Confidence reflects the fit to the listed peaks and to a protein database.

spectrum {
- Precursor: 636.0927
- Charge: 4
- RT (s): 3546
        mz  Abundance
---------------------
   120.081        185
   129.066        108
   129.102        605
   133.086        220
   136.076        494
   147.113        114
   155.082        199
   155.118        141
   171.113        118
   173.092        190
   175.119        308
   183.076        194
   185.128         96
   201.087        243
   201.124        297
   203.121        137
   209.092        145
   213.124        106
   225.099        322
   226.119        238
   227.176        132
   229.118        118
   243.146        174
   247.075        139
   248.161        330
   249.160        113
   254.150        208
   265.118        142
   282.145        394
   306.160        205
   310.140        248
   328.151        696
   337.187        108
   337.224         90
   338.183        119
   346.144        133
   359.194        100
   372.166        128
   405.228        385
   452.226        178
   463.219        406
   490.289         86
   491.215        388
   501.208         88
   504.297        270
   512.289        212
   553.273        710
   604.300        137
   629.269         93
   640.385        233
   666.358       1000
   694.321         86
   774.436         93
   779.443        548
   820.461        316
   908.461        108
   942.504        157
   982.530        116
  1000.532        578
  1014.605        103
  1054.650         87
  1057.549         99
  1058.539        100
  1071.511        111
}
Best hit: EAVMDINKPGPLFKPENGLLETK via the M+1 peak (prob. 0.90)
Calculated mass: 2539.3356 Da; Backbone bonds with an ion: 7 of 22; Source protein: Vitamin K-dependent protein S (PROS1, P07225); Observed mass: 2540.342 Da (M+1 peak); Order taken from the database: E1-A2, V3-K8, P9-K14, P15-E16, N17-L19, L20-E21
Assigned peaks:
* 147.11 = y1
* 248.16 = y2
* 490.29 = y4
* 774.44 = y7
* 1000.53 = y9
* 820.46 = y15 2+
* 201.09 = b2
* 129.10 = y1-H2O
* 359.19 = y3-H2O
* 982.53 = y9-H2O
* 183.08 = b2-H2O
* 282.15 = b3-H2O
* 173.09 = a2
* 120.08 = F immonium

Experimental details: Species of origin: Homo sapiens. Protease: trypsin. MS2 fragmentation method: HCD.